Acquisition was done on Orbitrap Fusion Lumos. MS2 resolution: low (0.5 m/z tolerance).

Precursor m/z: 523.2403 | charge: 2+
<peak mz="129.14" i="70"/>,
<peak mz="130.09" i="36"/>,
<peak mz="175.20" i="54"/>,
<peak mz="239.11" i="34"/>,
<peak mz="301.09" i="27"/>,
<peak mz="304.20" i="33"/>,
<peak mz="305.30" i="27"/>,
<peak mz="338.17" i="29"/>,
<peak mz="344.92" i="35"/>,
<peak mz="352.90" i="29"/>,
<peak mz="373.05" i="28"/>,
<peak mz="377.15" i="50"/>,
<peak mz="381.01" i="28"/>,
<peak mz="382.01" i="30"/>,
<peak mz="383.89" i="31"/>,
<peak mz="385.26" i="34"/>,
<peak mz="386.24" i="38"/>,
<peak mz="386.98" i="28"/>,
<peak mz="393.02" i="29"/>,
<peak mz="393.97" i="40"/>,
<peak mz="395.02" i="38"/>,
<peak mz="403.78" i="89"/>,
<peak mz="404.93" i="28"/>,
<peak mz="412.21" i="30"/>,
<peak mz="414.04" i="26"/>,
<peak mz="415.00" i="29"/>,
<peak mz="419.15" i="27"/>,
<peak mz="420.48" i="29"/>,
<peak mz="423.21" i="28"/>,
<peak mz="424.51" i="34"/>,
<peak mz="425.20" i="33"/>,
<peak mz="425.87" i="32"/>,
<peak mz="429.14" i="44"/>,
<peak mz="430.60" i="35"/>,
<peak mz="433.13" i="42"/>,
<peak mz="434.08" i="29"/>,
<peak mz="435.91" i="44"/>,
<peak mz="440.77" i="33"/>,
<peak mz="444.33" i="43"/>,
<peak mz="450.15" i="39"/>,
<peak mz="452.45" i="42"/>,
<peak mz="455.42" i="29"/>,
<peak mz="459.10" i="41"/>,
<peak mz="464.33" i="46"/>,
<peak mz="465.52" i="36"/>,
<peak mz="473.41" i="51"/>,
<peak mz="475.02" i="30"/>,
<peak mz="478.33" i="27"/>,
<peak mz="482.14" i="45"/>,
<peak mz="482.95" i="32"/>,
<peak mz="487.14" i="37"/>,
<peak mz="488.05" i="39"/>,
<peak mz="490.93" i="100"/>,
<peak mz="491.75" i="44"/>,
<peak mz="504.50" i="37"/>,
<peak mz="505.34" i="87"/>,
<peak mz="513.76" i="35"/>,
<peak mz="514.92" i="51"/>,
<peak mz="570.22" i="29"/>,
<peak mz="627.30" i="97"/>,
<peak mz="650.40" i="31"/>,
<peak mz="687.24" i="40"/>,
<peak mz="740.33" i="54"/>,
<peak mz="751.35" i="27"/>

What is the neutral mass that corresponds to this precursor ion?
Mass (neutral) 1044.466 Da, computed as (m/z − 1.00728) × 2.

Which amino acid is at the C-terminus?
Arginine (R)

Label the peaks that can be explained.
175.20 (y1); 304.20 (y2); 433.13 (y3); 570.22 (y4); 627.30 (y5); 740.33 (y6); 444.33 (y7^2); 419.15 (b4)

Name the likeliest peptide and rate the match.
#1 ASM[Oxidation]LGHEER | 99%

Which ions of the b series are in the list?
b4.

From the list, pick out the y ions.
y1, y2, y3, y4, y5, y6 and y7.

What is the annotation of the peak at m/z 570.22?
m/z 570.22, ion y4, the last 4 residues (HEER), charge 1+.

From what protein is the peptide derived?
Arf-GAP with Rho-GAP domain, ANK repeat and PH domain-containing protein 3 (Arap3, Q8R5G7), residues 1447 to 1455.